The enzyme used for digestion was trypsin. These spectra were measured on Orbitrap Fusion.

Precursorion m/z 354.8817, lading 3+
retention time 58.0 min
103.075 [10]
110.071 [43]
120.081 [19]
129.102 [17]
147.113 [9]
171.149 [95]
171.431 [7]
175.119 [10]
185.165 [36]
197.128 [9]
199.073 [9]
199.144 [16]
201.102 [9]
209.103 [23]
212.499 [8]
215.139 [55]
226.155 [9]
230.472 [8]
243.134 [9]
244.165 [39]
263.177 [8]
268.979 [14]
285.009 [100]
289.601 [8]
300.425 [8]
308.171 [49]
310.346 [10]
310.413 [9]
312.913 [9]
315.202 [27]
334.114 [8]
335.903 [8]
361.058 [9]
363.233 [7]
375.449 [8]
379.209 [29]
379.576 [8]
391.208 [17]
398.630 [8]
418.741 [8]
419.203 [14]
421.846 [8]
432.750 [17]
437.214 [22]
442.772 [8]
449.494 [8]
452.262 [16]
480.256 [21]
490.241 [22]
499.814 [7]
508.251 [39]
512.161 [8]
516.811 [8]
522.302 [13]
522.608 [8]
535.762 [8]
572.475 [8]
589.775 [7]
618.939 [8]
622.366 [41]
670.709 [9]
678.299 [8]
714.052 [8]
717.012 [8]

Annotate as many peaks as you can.
171.149 → a2
308.171 → internal-GLH
110.071 → immonium H
622.366 → y6
244.165 → y2
379.209 → internal-GLHA
315.202 → y3
437.214 → internal-EGLH
432.750 → y8 2+
129.102 → y1-H2O
452.262 → y4
199.144 → b2
147.113 → y1
226.155 → y2-H2O

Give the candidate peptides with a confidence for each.
VVLEGLHAPK, 0.99

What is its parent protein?
adenylate kinase (CHLRE_01g029750v5, A0A2K3E6L7), residues 239 to 248 (shared; other genes: 1).

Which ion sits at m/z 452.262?
m/z 452.262: y4, the last 4 residues (HAPK), charge 1+.

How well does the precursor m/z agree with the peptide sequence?
Theoretical m/z 354.8817; mass error -0.1 ppm.